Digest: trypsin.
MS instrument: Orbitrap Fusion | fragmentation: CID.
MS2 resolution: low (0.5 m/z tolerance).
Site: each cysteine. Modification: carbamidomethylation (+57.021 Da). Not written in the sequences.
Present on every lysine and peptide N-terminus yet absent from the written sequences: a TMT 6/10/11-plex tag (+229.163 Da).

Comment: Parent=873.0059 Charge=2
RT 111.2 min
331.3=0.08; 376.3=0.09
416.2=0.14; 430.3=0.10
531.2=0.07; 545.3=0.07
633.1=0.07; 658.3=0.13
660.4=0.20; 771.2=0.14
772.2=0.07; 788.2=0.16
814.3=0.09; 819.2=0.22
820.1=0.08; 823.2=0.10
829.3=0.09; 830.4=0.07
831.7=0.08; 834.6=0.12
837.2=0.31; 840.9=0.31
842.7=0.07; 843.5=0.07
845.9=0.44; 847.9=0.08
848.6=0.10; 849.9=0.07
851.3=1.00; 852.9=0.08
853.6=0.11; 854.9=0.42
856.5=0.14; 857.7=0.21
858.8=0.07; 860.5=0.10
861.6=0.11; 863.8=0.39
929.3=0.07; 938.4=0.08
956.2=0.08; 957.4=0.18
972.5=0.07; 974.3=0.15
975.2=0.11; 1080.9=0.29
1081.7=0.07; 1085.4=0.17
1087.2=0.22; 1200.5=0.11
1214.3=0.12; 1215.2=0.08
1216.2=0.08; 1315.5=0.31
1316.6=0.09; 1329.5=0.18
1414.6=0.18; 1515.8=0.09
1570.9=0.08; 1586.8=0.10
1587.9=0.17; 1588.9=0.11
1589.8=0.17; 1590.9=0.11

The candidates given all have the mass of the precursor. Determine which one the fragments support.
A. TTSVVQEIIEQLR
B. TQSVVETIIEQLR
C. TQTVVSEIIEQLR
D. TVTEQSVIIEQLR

The answer is TVTEQSVIIEQLR, option D.

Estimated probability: 0.99
Peak assignments:
- precursor-H2O++, 863.8
- y_11, 1315.5
- b_8, 1087.2
- b_4, 660.4
- y_12, 1414.6
- b_10, 1329.5
- y_8, 957.4
- y_9, 1085.4
- b_5, 788.2
- b_7, 974.3
- y_3, 416.2
- y_6 or b_5-NH3, 771.2
- y_5, 658.3
- y_10, 1214.3
- b_9, 1200.5
- b_7 iso1, 975.2
- b_2, 430.3
- y_11 iso1, 1316.6
- b_7-H2O, 956.2
- b_12, 1570.9
- y_10 iso1, 1215.2
- y_4, 545.3
- b_3, 531.2